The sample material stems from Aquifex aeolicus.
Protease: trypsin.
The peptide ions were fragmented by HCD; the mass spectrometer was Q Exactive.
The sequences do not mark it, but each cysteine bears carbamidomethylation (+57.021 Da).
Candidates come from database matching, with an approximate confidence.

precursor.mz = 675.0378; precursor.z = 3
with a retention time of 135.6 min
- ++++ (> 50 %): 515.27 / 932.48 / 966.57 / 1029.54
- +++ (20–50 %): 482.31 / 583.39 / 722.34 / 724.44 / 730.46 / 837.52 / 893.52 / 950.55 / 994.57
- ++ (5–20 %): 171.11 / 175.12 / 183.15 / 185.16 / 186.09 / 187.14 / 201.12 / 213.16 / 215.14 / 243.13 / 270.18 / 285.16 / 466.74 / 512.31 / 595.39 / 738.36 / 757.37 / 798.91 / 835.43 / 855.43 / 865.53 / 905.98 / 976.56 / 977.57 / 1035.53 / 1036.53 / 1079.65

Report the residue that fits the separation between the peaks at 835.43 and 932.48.
The step is 97.05; proline (P) has residue mass 97.05 and matches it.

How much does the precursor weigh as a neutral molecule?
Neutral mass = 3 × (m/z − 1.00728) = 2022.092 Da.

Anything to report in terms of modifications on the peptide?
No.

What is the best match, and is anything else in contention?
RLVTIFYTPPIGEFVDR
Confidence: 0.99

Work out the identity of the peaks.
171.11 = int(IG); 175.12 = y1; 185.16 = int(LV-CO); 187.14 = int(TI-CO); 201.12 = int(VT); 213.16 = int(LV); 215.14 = int(TI); 466.74 = y8++; 515.27 = y9++; 583.39 = b5; 722.34 = y6; 730.46 = b6; 835.43 = y7; 865.53 = a7; 893.52 = b7; 932.48 = y8; 976.56 = b8-H2O; 994.57 = b8; 1029.54 = y9

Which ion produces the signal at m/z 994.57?
You are looking at b8 at m/z 994.57, which corresponds to the first 8 residues (RLVTIFYT), charge 1+.

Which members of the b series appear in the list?
b5, b6, b7 and b8.

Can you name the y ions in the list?
y1, y6, y7, y8 and y9.

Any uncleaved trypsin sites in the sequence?
After R1; 1 in total.